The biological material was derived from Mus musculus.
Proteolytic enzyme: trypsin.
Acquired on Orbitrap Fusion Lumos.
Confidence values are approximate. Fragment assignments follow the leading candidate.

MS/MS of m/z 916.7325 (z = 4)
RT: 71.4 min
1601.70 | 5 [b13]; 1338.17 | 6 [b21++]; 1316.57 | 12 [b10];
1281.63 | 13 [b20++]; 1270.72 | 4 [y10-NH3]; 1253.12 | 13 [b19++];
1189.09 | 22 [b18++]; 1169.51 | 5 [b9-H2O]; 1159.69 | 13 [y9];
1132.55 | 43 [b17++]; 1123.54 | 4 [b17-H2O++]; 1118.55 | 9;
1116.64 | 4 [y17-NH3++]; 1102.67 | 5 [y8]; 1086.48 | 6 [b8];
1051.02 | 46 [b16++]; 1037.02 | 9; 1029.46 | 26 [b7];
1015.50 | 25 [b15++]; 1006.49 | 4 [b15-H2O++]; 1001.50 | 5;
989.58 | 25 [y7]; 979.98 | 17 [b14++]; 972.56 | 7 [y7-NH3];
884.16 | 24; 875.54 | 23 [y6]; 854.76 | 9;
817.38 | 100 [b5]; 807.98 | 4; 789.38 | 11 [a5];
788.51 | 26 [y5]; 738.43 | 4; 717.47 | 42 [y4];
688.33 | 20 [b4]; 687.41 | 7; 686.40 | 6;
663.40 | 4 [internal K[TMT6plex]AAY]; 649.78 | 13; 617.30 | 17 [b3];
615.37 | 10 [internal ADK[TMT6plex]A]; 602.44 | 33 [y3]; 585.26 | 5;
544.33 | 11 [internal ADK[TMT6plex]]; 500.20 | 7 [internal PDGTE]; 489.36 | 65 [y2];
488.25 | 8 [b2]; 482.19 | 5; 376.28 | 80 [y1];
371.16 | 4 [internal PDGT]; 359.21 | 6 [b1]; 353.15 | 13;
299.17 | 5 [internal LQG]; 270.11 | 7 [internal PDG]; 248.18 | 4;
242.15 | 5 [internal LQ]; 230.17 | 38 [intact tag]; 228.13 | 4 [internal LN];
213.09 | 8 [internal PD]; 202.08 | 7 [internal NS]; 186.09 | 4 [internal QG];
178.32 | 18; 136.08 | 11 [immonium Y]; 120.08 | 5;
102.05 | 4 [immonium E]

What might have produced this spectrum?
[TMT6plex]-EEQ[Deamidated]AEPDGTEVADK[TMT6plex]AAYLQGLNSADLLK[TMT6plex] (0.99)